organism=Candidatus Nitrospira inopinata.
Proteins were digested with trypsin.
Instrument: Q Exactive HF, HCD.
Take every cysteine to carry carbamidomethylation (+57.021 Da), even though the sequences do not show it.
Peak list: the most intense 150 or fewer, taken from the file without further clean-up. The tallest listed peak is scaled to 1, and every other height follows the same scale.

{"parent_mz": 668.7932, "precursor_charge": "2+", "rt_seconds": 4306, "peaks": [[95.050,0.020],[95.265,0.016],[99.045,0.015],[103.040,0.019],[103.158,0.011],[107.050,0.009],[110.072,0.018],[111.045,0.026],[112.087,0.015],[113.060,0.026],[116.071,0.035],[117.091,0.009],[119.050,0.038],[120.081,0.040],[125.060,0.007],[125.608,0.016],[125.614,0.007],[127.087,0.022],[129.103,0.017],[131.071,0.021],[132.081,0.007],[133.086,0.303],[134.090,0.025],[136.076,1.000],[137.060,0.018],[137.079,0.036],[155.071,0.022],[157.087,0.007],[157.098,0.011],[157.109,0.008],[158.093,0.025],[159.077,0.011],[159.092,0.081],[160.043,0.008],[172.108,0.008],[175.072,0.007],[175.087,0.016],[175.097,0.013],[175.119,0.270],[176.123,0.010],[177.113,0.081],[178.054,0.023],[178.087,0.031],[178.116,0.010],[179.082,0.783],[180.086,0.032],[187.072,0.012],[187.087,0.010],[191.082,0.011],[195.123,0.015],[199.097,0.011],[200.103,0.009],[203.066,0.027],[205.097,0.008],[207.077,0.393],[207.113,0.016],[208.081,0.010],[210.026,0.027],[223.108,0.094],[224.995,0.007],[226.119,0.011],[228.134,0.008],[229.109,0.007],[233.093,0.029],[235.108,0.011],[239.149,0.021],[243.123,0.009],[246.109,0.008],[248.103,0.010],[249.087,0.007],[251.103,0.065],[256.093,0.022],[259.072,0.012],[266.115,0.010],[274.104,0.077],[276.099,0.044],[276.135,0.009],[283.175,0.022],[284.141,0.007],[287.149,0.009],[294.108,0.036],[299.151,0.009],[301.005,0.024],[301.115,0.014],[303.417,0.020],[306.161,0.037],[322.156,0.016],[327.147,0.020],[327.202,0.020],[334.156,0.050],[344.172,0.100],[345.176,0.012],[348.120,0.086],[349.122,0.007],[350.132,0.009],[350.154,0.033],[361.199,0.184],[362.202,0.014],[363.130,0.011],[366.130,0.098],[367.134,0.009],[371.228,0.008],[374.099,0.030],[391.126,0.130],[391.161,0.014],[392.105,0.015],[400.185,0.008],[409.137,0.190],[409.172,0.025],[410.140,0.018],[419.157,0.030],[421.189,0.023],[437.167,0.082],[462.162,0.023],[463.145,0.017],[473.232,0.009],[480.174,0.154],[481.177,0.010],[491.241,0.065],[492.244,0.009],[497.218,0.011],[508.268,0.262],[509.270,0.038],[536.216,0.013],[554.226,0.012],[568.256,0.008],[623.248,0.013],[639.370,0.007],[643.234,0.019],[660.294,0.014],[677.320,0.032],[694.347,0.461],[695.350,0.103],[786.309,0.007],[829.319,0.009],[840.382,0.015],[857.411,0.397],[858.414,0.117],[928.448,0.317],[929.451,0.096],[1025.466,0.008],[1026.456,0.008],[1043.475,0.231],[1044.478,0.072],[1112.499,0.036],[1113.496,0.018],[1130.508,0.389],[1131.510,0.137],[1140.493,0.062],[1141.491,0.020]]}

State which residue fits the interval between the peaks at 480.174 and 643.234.
The gap equals 163.060 and corresponds to tyrosine (Y), which has a residue mass of 163.063.

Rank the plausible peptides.
(+43.01)-YSDAYWFWR (prob. 90%)

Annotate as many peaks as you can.
112.087 immonium R-NH3
120.081 immonium F
136.076 immonium Y
137.079 immonium Y isotope
157.109 y1-H2O
158.093 y1-NH3
159.077 int. DA-CO
159.092 immonium W
175.072 int. SD-CO
175.119 y1
176.123 y1 isotope
179.082 a1
180.086 a1 isotope
187.072 int. DA
203.066 int. SD
207.077 b1
207.113 int. AY-CO
208.081 b1 isotope
235.108 int. AY
256.093 int. SDA-H2O
266.115 a2
274.104 int. SDA
276.099 b2-H2O
294.108 b2
306.161 int. WF-CO
334.156 int. WF
344.172 y2-NH3
345.176 y2-NH3 isotope
361.199 y2
362.202 y2 isotope
391.126 b3-H2O
409.137 b3
410.140 b3 isotope
421.189 int. AYW
437.167 int. SDAY
462.162 b4-H2O
480.174 b4
481.177 b4 isotope
491.241 y3-NH3
492.244 y3-NH3 isotope
497.218 int. YWF
508.268 y3
509.270 y3 isotope
536.216 int. DAYW
568.256 int. AYWF
643.234 b5
677.320 y4-NH3
694.347 y4
695.350 y4 isotope
829.319 b6
840.382 y5-NH3
857.411 y5
858.414 y5 isotope
928.448 y6
929.451 y6 isotope
1025.466 y7-H2O
1026.456 y7-NH3
1043.475 y7
1044.478 y7 isotope
1112.499 y8-H2O
1113.496 y8-H2O isotope
1130.508 y8
1131.510 y8 isotope

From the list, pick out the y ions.
y1, y2, y3, y4, y5, y6, y7 and y8.